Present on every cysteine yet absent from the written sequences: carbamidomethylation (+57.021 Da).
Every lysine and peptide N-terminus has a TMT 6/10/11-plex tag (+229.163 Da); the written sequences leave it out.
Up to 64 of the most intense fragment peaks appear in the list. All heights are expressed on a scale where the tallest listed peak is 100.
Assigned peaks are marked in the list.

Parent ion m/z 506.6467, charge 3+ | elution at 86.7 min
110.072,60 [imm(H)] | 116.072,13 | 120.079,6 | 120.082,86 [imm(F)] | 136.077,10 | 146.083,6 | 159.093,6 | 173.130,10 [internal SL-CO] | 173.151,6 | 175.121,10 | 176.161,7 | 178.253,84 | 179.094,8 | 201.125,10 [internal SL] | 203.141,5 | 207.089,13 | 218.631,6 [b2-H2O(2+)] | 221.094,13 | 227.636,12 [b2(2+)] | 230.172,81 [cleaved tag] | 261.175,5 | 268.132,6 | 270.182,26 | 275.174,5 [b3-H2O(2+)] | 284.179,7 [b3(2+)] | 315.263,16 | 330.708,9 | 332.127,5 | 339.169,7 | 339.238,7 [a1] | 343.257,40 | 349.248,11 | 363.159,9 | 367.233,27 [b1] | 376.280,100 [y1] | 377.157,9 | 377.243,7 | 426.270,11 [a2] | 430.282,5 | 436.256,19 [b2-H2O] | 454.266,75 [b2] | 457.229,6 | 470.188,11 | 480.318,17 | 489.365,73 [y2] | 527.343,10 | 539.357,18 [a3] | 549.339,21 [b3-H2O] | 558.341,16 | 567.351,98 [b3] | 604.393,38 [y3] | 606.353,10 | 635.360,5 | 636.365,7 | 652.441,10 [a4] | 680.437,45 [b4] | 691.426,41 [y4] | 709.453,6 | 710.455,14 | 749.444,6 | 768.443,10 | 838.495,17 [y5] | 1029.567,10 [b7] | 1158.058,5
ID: HSLLFSDIK [0.99]
PTMs: only the fixed ones
Elemental formula: C65[13C]8H118N14[15N]2O18
Precursor error: +10.8 ppm
Share of listed intensity explained: 66%
Bonds covered: 8 of 8
From protein: 3'-5' exonuclease DinG (dinG, B8FZZ1)
Residues: 437-445
Cleavage: one end was not made by the enzyme

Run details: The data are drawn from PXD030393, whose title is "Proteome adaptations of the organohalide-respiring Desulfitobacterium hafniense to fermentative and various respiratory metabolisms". The analysed material came from Desulfitobacterium hafniense DCB-2. Sample details: strain: DCB-2; material: cells; extract: OFF-Gel peptide fraction; fraction: 09. Protease for the digest: trypsin. Measured on Orbitrap Fusion Lumos (HCD).